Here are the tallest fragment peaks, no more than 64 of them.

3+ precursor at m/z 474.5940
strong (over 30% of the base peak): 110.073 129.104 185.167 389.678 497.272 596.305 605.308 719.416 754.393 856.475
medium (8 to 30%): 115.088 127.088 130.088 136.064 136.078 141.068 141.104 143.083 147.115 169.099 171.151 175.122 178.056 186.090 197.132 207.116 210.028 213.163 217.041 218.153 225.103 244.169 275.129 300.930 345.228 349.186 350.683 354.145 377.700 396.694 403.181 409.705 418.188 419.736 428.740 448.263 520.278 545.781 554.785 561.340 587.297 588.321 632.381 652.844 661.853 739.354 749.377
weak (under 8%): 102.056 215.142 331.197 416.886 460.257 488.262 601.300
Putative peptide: VITN[Deamidated]HHSAIVSSR
Confidence: firm
Also possible: none
Formula: C60H100N20O20
Monoisotopic mass: 1420.7423 Da
Precursor mass error: +12.6 ppm
Matched intensity: 51%
Bonds covered: 11 of 12
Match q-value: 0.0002
Identified fragments: 175.122 [y1], 349.186 [y3], 448.263 [y4], 561.340 [y5], 632.381 [y6], 719.416 [y7], 856.475 [y8], 428.740 [y8^2], 497.272 [y9^2], 554.785 [y10^2], 605.308 [y11^2], 661.853 [y12^2], 213.163 [b2], 419.736 [y8-H2O^2], 488.262 [y9-H2O^2], 545.781 [y10-H2O^2], 596.305 [y11-H2O^2], 652.844 [y12-H2O^2], 185.167 [a2], 197.132 [int(IT-H2O)], 215.142 [int(IT)], 225.103 [int(HS)], 275.129 [int(HH)], 354.145 [int(TN[Deamidated]H)], 110.073 [imm. H]

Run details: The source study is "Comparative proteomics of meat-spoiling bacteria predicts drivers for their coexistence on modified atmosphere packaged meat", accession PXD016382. Recorded for this sample: material: bacterial cells; medium: meat simulation medium; time: exponential growth phase. Peptides were produced with trypsin as the protease. The peptide ions were fragmented by HCD; the mass spectrometer was Q Exactive HF-X.